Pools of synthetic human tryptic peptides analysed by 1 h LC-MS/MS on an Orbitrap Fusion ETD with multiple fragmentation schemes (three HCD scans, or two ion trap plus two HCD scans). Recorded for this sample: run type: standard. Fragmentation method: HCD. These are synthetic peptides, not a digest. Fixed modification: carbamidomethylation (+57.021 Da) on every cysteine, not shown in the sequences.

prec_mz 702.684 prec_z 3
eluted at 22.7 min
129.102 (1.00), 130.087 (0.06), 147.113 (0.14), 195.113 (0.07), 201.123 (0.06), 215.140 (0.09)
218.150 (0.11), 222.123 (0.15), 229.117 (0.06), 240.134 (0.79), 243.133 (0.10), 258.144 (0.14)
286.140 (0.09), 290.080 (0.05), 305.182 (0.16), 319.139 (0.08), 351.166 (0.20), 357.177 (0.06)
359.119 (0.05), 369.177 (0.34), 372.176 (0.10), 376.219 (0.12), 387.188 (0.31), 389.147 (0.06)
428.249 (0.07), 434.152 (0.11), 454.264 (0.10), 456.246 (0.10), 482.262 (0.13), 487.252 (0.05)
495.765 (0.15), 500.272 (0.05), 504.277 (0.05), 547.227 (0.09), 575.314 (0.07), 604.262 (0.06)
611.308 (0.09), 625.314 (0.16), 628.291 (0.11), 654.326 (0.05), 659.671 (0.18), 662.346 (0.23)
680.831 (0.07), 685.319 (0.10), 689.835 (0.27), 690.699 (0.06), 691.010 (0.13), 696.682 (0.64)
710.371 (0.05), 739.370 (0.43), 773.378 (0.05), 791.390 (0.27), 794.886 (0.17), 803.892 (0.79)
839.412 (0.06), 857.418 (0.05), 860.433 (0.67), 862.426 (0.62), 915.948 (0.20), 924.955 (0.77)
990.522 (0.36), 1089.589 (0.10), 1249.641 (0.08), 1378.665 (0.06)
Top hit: EKEIEVECVKAESAQASAK
Confidence in the match: 99%
Elemental formula: C87H148N24O34S
Calculated monoisotopic mass: 2105.0310 Da
Explained intensity: 86%
Explained peaks:
147.11: y1
218.15: y2
305.18: y3
376.22: y4
504.28: y5
575.31: y6
662.35: y7
791.39: y8
862.43: y9
990.52: y10
495.77: y10(2+)
1089.59: y11
625.31: y12(2+)
1378.67: y13
689.84: y13(2+)
739.37: y14(2+)
803.89: y15(2+)
860.43: y16(2+)
924.96: y17(2+)
659.67: y18(3+)
258.14: b2
387.19: b3
500.27: b4
857.42: b7
129.10: y1-H2O
130.09: y1-NH3
201.12: y2-NH3
487.25: y5-NH3
773.38: y8-H2O
680.83: y13-H2O(2+)
794.89: y15-H2O(2+)
915.95: y17-H2O(2+)
240.13: b2-H2O
369.18: b3-H2O
482.26: b4-H2O
611.31: b5-H2O
710.37: b6-H2O
839.41: b7-H2O
696.68: p-H2O(3+)
215.14: internal EI-CO
229.12: internal EV
243.13: internal EI
290.08: internal EC
372.18: internal EIE
389.15: internal VEC
428.25: internal VKAE